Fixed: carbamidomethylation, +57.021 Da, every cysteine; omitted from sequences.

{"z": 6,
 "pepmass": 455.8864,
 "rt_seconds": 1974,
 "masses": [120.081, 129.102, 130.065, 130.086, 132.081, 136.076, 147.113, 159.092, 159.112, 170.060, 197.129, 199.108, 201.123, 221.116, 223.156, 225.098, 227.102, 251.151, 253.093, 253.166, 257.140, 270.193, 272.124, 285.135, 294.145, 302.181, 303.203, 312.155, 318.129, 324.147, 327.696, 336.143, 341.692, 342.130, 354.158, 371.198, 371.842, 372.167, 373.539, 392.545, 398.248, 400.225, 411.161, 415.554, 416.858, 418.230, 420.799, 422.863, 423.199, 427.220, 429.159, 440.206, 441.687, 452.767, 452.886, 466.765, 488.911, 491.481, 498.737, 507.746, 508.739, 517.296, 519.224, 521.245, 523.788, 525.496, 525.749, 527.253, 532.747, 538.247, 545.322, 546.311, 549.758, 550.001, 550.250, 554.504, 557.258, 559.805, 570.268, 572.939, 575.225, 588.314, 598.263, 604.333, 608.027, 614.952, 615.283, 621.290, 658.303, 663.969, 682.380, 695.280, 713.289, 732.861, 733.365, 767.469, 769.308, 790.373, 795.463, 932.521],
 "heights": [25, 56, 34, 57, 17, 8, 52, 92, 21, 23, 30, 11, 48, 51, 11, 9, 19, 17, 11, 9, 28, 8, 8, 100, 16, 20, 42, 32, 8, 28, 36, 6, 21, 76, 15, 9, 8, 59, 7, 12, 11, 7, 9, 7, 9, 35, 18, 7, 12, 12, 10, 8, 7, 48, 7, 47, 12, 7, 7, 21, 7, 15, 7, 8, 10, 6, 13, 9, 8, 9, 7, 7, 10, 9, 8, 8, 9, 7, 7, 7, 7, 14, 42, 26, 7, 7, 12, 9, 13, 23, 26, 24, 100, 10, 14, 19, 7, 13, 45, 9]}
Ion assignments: y1+ 147.113, y3+ 303.203, y4+ 418.230, y5+ 517.296, y6+ 604.333, y7++ 371.198, y10++ 507.746, y12+++ 422.863, y15+++ 519.224, b2+ 270.193, b3+ 398.248, b4+ 545.322, b5+ 682.380, b5++ 341.692, b6+ 795.463, b7+ 932.521, b7++ 466.765, b8++ 559.805, b8+++ 373.539, b9++ 588.314, b9+++ 392.545, b12++ 732.861, b12+++ 488.911, b13++ 790.373, b13+++ 527.253, b14+++ 572.939, b17+++ 663.969, y1-H2O+ 129.102, y1-NH3+ 130.086, y10-H2O++ 498.737, b2-NH3+ 253.166, a6+ 767.469, precursor-H2O^6 452.886, internal VDG 272.124, internal HGSE 411.161, imm. F 120.081, imm. W 159.092, b12++ iso1 733.365
Possible identities:
#1 LRQFHLHWGSSDDHGSEHSVDGVK	almost certain, 99%
Mods: none
Elemental formula: C118H172N38O38
Monoisotopic mass: 2729.2695 Da
Mass error: +1.9 ppm
Matched intensity: 39%
Bond coverage: 17 of 23
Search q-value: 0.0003
Source protein: Carbonic anhydrase 3 (CA3, Q3SZX4)
Residues: 90-113
Species: Bos taurus
Precursor neutral mass: 2729.275 Da

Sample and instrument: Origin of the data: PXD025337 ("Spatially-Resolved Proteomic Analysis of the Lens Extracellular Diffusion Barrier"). Organism of origin: Bos taurus. The sample: material: lens cortex (laser capture microdissected). Peptides were generated by digestion with trypsin. Data were collected with HCD fragmentation on Q Exactive Plus.